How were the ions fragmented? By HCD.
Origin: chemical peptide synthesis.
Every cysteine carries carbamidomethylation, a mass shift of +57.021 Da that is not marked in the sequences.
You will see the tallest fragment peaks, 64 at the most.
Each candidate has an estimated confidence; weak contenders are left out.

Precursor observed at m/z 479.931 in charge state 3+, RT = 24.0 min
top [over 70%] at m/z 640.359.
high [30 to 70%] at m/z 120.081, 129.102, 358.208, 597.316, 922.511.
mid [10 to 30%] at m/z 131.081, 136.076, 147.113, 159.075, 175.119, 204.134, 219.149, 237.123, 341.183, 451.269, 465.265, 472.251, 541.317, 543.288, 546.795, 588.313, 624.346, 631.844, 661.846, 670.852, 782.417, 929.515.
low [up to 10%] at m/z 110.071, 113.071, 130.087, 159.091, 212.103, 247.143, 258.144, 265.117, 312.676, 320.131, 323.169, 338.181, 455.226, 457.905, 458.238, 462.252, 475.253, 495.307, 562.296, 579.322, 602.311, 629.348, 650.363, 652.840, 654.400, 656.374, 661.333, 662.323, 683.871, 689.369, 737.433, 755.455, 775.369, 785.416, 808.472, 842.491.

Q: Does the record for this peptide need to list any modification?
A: The answer is no.

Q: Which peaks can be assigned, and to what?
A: 640.359 y11^2, 129.102 y1-18, 358.208 y3, 131.081 y2^2, 159.075 b2, 624.346 internal PRIQE, 543.288 y5, 147.113 y1, 472.251 y4, 782.417 b7, 341.183 y3-17, 631.844 y11-17^2, 130.087 y1-17, 683.871 y12^2, 475.253 b9-17^2, 656.374 y6, 737.433 internal PRIQEL, 495.307 internal PRIQ, 785.416 y7, 455.226 y4-17

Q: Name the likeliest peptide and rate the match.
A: ASPRIQELANPNK (prob. 99%)
Likely also present: VFTYSSTLTRHK (3+), giving 247.143 b2, 541.317 y4, 654.400 y5, 755.455 y6, 929.515 y8